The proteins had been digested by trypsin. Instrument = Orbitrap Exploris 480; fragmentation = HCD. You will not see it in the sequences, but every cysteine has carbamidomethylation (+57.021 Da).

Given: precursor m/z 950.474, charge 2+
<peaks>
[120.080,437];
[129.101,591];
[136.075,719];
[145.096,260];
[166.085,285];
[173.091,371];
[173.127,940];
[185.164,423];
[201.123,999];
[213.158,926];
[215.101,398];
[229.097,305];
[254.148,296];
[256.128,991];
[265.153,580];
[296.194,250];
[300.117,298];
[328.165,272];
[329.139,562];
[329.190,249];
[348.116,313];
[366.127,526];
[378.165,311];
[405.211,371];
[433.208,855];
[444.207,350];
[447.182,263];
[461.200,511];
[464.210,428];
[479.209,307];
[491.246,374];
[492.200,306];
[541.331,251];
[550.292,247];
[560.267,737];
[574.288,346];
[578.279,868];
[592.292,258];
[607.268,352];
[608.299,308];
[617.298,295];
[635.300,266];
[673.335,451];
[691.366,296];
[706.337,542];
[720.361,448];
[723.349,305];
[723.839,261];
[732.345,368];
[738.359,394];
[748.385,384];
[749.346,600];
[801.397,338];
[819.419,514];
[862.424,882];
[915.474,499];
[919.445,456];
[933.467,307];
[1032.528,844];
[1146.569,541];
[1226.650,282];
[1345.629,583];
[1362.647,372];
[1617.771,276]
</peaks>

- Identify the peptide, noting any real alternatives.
  VDNYKELGLNSETATVF - 0.99

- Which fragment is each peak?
  166.085	y1
265.153	y2
215.101	b2
329.139	b3
492.200	b4
749.346	b6
862.424	b7
919.445	b8
1032.528	b9
1146.569	b10
617.298	b11++
1362.647	b12
732.345	b13++
608.299	b11-H2O++
1345.629	b12-NH3
723.349	b13-H2O++
723.839	b13-NH3++
1617.771	b15-H2O
464.210	a4
444.207	internal LNSE
120.080	Imm-F
136.075	Imm-Y